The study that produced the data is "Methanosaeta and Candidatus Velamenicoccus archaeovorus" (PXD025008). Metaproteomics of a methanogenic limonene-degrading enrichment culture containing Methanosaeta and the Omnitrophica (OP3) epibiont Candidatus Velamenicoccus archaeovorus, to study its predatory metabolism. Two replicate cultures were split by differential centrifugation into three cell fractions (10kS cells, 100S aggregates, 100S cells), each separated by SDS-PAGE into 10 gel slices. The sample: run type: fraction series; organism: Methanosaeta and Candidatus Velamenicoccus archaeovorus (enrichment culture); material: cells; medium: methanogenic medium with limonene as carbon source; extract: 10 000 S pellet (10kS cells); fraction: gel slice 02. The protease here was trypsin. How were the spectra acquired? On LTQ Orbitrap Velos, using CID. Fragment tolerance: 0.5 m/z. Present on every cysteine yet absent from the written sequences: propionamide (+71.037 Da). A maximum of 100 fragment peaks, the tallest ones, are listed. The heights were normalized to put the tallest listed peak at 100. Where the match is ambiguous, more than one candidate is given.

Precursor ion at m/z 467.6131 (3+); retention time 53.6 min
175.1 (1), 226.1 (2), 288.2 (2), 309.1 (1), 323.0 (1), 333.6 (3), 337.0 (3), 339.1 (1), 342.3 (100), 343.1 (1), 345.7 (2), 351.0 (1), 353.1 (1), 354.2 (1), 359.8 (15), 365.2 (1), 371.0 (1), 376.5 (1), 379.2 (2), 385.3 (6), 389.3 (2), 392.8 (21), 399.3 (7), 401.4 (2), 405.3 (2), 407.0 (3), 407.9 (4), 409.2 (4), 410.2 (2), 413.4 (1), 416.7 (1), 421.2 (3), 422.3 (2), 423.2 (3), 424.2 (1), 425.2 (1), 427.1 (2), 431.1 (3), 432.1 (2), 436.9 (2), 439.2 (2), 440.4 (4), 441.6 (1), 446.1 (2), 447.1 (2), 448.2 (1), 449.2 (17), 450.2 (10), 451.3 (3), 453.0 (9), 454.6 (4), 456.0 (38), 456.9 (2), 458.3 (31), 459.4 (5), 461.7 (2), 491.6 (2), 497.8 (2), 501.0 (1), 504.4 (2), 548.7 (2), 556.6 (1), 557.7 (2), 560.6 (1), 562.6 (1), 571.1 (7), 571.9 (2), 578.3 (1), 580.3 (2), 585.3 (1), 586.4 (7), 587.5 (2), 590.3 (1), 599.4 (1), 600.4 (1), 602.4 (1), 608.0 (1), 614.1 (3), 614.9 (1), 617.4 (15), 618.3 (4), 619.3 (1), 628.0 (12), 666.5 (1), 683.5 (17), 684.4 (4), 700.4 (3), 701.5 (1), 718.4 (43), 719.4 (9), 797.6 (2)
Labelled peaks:
288.2: y_2
401.4: y_3
458.3: y_4
586.4: y_5
683.5: y_6
342.3: y_6^2
392.8: y_7^2
449.2: y_8^2
389.3: b_3
617.4: b_5
718.4: b_6
359.8: b_6^2
628.0: y_11-H2O^2
459.4: y_4 isotope
587.5: y_5 isotope
618.3: b_5 isotope
684.4: y_6 isotope
719.4: b_6 isotope
Interpretation: KIFDLTPQGIIR (very strong, 99%)
Mods: none
Elemental formula: C65H109N17O17
Precursor mass error: -0.9 ppm
Bonds covered: 8 of 11
Order not fixed by the main ion series: K1-F3, I11-R12